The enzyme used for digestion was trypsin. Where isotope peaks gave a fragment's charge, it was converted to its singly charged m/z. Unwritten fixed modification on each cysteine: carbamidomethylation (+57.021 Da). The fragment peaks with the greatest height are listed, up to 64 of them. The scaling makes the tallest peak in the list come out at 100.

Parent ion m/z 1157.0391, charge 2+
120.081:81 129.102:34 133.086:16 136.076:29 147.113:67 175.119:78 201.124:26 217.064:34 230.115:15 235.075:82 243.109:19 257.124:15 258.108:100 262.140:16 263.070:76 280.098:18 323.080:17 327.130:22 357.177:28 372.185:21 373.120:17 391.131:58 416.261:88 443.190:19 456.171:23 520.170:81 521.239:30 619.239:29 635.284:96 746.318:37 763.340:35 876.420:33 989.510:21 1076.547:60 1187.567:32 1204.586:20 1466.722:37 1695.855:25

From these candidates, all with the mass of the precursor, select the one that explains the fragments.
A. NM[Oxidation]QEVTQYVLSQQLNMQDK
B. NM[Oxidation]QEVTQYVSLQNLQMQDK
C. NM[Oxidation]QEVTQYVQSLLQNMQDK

C, peptide NM[Oxidation]QEVTQYVQSLLQNMQDK.

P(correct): 90%
Ion assignments: 147.113 = y1, 262.140 = y2, 521.239 = y4, 635.284 = y5, 763.340 = y6, 876.420 = y7, 989.510 = y8, 1076.547 = y9, 1204.586 = y10, 1466.722 = y12, 1695.855 = y14, 129.102 = y1-H2O, 372.185 = y3-H2O, 746.318 = y6-NH3, 1187.567 = y10-NH3, 373.120 = b3-NH3, 357.177 = int. QEV, 136.076 = Y immonium